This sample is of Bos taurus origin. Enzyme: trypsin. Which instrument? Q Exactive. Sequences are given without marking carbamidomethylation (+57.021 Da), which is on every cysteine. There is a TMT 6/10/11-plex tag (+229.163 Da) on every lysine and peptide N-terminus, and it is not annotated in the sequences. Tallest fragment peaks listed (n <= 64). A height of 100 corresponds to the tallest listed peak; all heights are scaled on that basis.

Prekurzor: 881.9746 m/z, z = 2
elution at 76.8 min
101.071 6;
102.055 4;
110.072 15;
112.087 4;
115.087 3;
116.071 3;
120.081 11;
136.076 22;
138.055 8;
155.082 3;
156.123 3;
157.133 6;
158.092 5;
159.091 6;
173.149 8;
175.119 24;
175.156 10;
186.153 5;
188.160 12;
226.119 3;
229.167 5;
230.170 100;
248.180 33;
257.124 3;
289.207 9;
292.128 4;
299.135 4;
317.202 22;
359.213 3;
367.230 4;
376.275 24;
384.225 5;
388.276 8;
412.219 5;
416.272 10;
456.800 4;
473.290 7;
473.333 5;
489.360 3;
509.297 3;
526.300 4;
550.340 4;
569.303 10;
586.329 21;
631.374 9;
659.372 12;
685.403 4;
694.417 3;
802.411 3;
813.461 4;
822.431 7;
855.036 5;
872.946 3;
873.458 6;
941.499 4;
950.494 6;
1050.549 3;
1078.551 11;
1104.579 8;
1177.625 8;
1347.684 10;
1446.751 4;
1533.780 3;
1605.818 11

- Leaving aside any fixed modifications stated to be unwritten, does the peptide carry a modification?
  None.

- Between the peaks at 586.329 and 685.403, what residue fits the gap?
  For a gap of 99.074, the match is valine (V), with residue mass 99.068.

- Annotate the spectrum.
  y1 175.119 | y6 586.329 | y7 685.403 | y8 813.461 | y9 941.499 | y10 1104.579 | y12 1347.684 | y13 1446.751 | b1 317.202 | b2 416.272 | b3 473.290 | b4 659.372 | b5 822.431 | b6 950.494 | b7 1078.551 | b8 1177.625 | y1-NH3 158.092 | y6-NH3 569.303 | a1 289.207 | a2 388.276 | a4 631.374 | precursor-NH3²⁺ 873.458 | int. PGSG 299.135 | int. PGSGL 412.219 | Q immonium 101.071 | R-NH3 immonium 112.087 | Y immonium 136.076 | W immonium 159.091 | cleaved tag 230.170

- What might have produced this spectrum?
  SVGWYQQVPGSGLR
Posterior probability: 99%